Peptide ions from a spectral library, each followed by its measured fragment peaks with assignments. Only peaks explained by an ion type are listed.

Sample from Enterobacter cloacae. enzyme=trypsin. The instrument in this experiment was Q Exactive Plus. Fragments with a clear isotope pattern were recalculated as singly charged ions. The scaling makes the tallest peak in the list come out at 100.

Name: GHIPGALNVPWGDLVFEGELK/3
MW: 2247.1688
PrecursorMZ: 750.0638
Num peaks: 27
195.088 14 b(2)
228.135 5 int(LN)
256.145 12 int(PW-CO)
260.197 5 y(2)
284.139 16 int(PW)
308.172 15 b(3)
446.261 12 y(4)
453.247 17 int(PGALN)
456.189 14 int(PWGD)
533.286 21 b(6)
552.316 18 int(PGALNV)
569.273 6 int(PWGDL)
575.304 7 y(5)
646.370 9 b(7)
668.346 6 int(PWGDLV)
722.374 35 y(6)
760.412 50 b(8)
821.443 19 y(7)
831.485 6 a(9)
859.480 32 b(9)
934.530 12 y(8)
1049.546 9 y(9)
1106.576 46 y(10)
1292.653 27 y(11)
1371.700 5 y(12)-H2O
1389.709 100 y(12)
1802.927 16 b(17)
Assignment confidence: near certain, 99%

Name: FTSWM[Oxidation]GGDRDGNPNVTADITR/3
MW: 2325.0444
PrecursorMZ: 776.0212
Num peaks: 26
175.120 14 y(1)
212.103 20 int(NP)
221.129 24 a(2)
231.114 11 b(2)-H2O
249.124 9 b(2)
274.120 6 int(SW)
318.146 16 b(3)-H2O
389.252 23 y(3)
504.284 5 y(4)
575.315 17 y(5)
676.366 74 y(6)
800.887 8 y(15)++
872.452 6 y(8)-NH3
889.482 19 y(8)
986.531 62 y(9)
1030.465 11 y(19)-H2O++
1276.543 9 b(12)-CH4SO
1340.538 16 b(12)
1428.728 14 y(13)
1640.774 8 y(16)-NH3
1657.792 100 y(16)
1804.835 53 y(17)
1926.912 17 y(18)-CH4SO
1990.912 19 y(18)
2013.945 58 y(19)-CH4SO
2077.951 36 y(19)
Assignment confidence: near certain, 98%

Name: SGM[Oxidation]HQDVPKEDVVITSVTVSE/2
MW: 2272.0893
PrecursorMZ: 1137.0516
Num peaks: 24
235.093 11 y(2)
270.145 5 int(TSV-H2O)
288.156 5 int(TSV)
557.213 7 b(5)
668.363 10 int(PKEDVV)
672.241 17 b(6)
707.312 15 b(7)-CH4SO
743.313 5 a(7)
771.310 100 b(7)
910.951 6 b(17)-H2O++
1240.537 5 b(11)
1339.601 6 b(12)
1438.666 34 b(13)
1487.755 6 b(14)-CH4SO
1523.754 8 a(14)
1551.752 43 b(14)
1634.788 11 b(15)-H2O
1652.794 16 b(15)
1721.822 16 b(16)-H2O
1739.828 13 b(16)
1821.881 9 b(17)-NH3
1921.933 50 b(18)-H2O
1939.945 14 b(18)
2021.007 7 b(19)-H2O
Assignment confidence: near certain, 99%